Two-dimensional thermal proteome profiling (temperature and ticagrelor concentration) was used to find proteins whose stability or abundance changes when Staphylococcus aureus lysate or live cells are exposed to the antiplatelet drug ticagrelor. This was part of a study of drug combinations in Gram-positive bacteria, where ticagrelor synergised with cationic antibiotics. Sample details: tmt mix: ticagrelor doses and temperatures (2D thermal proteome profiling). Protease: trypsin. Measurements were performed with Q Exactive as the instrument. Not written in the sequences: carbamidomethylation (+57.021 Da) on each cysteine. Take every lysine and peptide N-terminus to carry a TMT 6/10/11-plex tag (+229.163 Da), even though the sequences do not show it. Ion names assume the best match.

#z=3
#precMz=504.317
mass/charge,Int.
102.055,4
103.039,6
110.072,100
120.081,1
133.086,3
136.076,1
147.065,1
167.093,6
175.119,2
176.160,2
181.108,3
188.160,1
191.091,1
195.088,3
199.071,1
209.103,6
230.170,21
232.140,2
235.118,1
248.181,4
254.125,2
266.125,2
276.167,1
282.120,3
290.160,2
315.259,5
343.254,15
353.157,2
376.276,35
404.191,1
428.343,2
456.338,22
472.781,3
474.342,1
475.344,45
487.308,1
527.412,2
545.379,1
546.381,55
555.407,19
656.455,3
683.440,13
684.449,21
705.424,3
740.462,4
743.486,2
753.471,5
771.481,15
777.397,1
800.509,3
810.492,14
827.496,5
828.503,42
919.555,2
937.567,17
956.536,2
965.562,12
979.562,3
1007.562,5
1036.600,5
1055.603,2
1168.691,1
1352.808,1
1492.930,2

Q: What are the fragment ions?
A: 110.07 [imm H]; 546.38 [y3]; 475.34 [y2]; 828.50 [b6]; 376.28 [y1]; 456.34 [b2]; 230.17 [tag ion]; 684.45 [b4]; 555.41 [b3]; 937.57 [a7]; 771.48 [b5]; 343.25 [b1]; 810.49 [b6-H2O]; 683.44 [y4]; 965.56 [b7]; 167.09 [internal GH-CO]; 209.10 [internal HA]; 315.26 [a1]; 1036.60 [b8]; 827.50 [y6]; 753.47 [b5-H2O]; 102.06 [imm E]; 740.46 [y5]; 195.09 [internal GH]; 181.11 [internal HA-CO]; 656.46 [a4]; 800.51 [a6]; 282.12 [internal SGH]; 956.54 [y7]; 428.34 [a2]; 743.49 [a5]; 1055.60 [y8]; 527.41 [a3]; 353.16 [internal SGHA]; 266.13 [internal GHA]; 1168.69 [y9]

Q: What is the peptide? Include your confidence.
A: IIVESGHAVK - very high

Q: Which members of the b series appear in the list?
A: b1, b2, b3, b4, b5, b6, b7 and b8.

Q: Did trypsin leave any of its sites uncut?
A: None.